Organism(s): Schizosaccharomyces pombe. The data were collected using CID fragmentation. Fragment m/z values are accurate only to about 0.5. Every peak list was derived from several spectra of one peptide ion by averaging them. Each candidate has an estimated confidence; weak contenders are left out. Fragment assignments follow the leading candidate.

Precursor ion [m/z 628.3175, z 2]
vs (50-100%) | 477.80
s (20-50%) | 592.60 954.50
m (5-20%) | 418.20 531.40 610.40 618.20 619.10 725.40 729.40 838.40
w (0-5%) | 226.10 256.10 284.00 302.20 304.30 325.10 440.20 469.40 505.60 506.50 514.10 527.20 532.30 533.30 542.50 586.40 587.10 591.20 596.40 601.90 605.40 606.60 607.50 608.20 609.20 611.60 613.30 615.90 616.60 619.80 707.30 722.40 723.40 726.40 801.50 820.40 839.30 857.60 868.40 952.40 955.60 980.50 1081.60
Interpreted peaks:
m/z 418.20: y3 +NER
m/z 531.40: y4 +L
m/z 729.40: y6 +VV
m/z 954.50: y8 +PQ
m/z 477.80: y8²⁺
m/z 302.20: b3 +DGE
m/z 527.20: b5 +PQ
m/z 725.40: b7 +VV
m/z 838.40: b8 +L
m/z 608.20: b6-H2O
m/z 609.20: b6-NH3
m/z 707.30: b7-H2O
m/z 619.10: precursor-H2O²⁺
m/z 532.30: y4 isotope
m/z 726.40: b7 isotope
m/z 839.30: b8 isotope
m/z 955.60: y8 isotope
Peptide call: DGEPQVVLNER (firm, 99%)
Mods: none
Molecular formula: C52H86N16O20
Calculated monoisotopic mass: 1254.6204 Da
Taxon: Schizosaccharomyces pombe
Order taken from the database: D1-E3, P4-Q5, N9-R11